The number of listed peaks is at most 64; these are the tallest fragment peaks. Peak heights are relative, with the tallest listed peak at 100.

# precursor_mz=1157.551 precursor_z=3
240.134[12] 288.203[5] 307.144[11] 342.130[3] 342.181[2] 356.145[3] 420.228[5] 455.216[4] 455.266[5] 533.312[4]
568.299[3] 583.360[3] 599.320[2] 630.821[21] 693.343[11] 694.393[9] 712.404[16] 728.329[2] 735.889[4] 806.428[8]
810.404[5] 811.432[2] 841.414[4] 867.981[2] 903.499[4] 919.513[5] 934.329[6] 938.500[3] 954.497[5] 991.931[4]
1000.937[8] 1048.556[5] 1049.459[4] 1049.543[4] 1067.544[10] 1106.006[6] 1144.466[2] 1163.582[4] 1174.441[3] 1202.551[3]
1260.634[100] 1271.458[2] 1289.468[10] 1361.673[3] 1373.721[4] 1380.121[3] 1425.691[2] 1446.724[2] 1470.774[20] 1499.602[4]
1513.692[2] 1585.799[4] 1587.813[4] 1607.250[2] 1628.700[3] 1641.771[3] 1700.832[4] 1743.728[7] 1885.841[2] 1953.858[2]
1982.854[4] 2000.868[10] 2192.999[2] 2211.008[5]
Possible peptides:
1. EKPPFLPEEPSSSSEEDDPIPDELLC[+57.0215]LIC[+57.0215]K, 99%
Modifications: carbamidomethylation on C26 and carbamidomethylation on C29
Elemental formula: C151H236N34O55S2
Monoisotopic mass: 3469.6157 Da
Bonds covered: 20 of 29
From protein: E3 ubiquitin-protein ligase RBBP6 (RBBP6, Q7Z6E9)
Residues: 234-263
Protein's organism: Homo sapiens
Measured neutral mass: 3469.631 Da
Stretches of unproven order: E1-K2, P3-F5, P7-E8, P10-S13, S14-E15, C29-K30
What each peak is:
240.134[12][b2-H2O] 288.203[5][?] 307.144[11][y2] 342.130[3][internal PDE] 342.181[2][internal PPF] 356.145[3][internal PEE] 420.228[5][y3] 455.216[4][internal IPDE] 455.266[5][internal PPFL] 533.312[4][y4]
568.299[3][internal PDELL] 583.360[3][?] 599.320[2][b5] 630.821[21][y10^2] 693.343[11][y5] 694.393[9][b6-H2O] 712.404[16][b6] 728.329[2][internal PDELLC[+57.0215]] 735.889[4][y12^2] 806.428[8][y6]
810.404[5][?] 811.432[2][?] 841.414[4][?] 867.981[2][?] 903.499[4][?] 919.513[5][y7] 934.329[6][?] 938.500[3][b8] 954.497[5][?] 991.931[4][b18-H2O^2]
1000.937[8][b18^2] 1048.556[5][y8] 1049.459[4][b19^2] 1049.543[4][?] 1067.544[10][b9] 1106.006[6][b20^2] 1144.466[2][?] 1163.582[4][y9] 1174.441[3][?] 1202.551[3][y21^2]
1260.634[100][y10] 1271.458[2][?] 1289.468[10][?] 1361.673[3][?] 1373.721[4][y11] 1380.121[3][y24^2] 1425.691[2][b13] 1446.724[2][?] 1470.774[20][y12] 1499.602[4][?]
1513.692[2][?] 1585.799[4][y13] 1587.813[4][?] 1607.250[2][y28^2] 1628.700[3][?] 1641.771[3][b15] 1700.832[4][y14] 1743.728[7][?] 1885.841[2][b17] 1953.858[2][?]
1982.854[4][b18-H2O] 2000.868[10][b18] 2192.999[2][b20-H2O] 2211.008[5][b20]

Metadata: Sampled organism(s): Homo sapiens. Sample conditions: strain: HEK293T; material: cells; treatment: MAGED2 R446C bait; genotype: MAGED2 R446C. Proteolysis: trypsin. Acquired with HCD fragmentation.